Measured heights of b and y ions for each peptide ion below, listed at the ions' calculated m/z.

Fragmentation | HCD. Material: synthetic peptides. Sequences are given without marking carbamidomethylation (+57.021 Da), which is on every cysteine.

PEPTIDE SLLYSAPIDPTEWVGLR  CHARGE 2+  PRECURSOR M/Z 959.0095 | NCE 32
175.119/7 = y1
201.123/52 = b2
288.203/1 = y2
314.207/42 = b3
345.224/12 = y3
444.293/6 = y4
477.271/3 = b4
479.261/1 = y8++
564.303/2 = b5
630.372/12 = y5
635.340/3 = b6
641.843/10 = y11++
677.362/2 = y12++
759.415/2 = y6
860.462/1 = y7
957.515/100 = y8
1072.542/15 = y9
1185.626/4 = y10
1282.679/81 = y11
1353.716/12 = y12
1440.748/18 = y13
1603.812/4 = y14

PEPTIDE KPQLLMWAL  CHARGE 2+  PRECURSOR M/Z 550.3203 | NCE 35
132.102/82 = y1
203.139/60 = y2
226.155/8 = b2
354.214/6 = b3
389.218/6 = y3
449.254/7 = b7++
467.298/10 = b4
484.773/5 = b8++
580.382/29 = b5
711.422/100 = b6
897.502/67 = b7
968.539/35 = b8

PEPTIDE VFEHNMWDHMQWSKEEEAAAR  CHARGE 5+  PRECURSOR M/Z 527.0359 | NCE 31
175.119/31 = y1
194.619/2 = y4++
246.156/31 = y2
247.144/13 = b2
314.148/2 = b5++
317.193/58 = y3
388.230/100 = y4
452.230/19 = y8++
495.746/17 = y9++
513.246/7 = b4
517.273/80 = y5
524.912/31 = y13+++
563.255/9 = y14+++
588.786/38 = y10++
598.751/3 = b9++
619.605/12 = b14+++
625.281/41 = y15+++
627.289/3 = b5
646.315/86 = y6
652.815/24 = y11++
668.961/19 = y16+++
706.976/33 = y17+++
718.335/47 = y12++
728.300/8 = b11++
752.662/28 = y18+++
758.329/10 = b6
772.326/3 = b18+++
775.358/73 = y7
786.865/21 = y13++
844.378/15 = y14++
903.453/17 = y8
937.418/15 = y15++
990.485/23 = y9
1059.960/7 = y17++
1176.564/8 = y10

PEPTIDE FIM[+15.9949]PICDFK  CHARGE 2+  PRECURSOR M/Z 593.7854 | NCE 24
147.113/2 = y1
261.160/26 = b2
294.181/12 = y2
390.191/2 = y6++
408.195/43 = b3
463.709/47 = y7++
520.251/7 = y8++
569.239/6 = y4
618.332/1 = b5
682.323/2 = y5
779.376/100 = y6
893.390/3 = b7
926.411/54 = y7

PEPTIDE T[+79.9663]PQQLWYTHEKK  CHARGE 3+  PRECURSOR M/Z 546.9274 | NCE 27
147.113/13 = y1
271.158/3 = y4++
275.208/10 = y2
279.074/2 = b2
321.682/7 = y5++
403.214/4 = y6++
404.250/2 = y3
496.253/10 = y7++
541.309/10 = y4
552.795/10 = y8++
616.825/22 = y9++
642.357/15 = y5
680.854/16 = y10++
729.380/100 = y11++
805.420/15 = y6
991.500/9 = y7
1104.584/4 = y8

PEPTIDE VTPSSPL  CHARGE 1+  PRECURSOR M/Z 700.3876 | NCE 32
201.123/7 = b2
229.155/100 = y2
298.176/18 = b3
316.187/37 = y3
385.208/3 = b4
403.219/3 = y4
472.240/7 = b5
500.271/72 = y5
601.319/4 = y6

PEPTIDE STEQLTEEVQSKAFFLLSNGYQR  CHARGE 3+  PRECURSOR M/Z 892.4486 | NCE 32
175.119/20 = y1
189.087/14 = b2
303.178/7 = y2
318.130/8 = b3
446.188/23 = b4
523.262/21 = y4
559.272/16 = b5
637.305/28 = y5
722.391/6 = y12++
724.337/100 = y6
765.907/7 = y13++
829.936/10 = y14++
837.421/95 = y7
879.470/7 = y15++
943.992/13 = y16++
950.505/53 = y8
976.504/5 = b17++
1008.513/23 = y17++
1017.474/6 = b9
1059.037/54 = y18++
1097.574/53 = y9
1115.579/32 = y19++
1179.608/11 = y20++
1244.129/10 = y21++
1244.642/43 = y10
1315.679/36 = y11
1443.774/8 = y12
1530.806/11 = y13
1658.865/7 = y14

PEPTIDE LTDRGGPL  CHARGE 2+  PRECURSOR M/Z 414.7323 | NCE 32
215.139/4 = b2
229.155/15 = y2
286.176/1 = y3
349.185/2 = b7++
486.267/2 = b4
499.299/11 = y5
600.310/36 = b6
614.326/50 = y6
697.363/5 = b7
715.373/100 = y7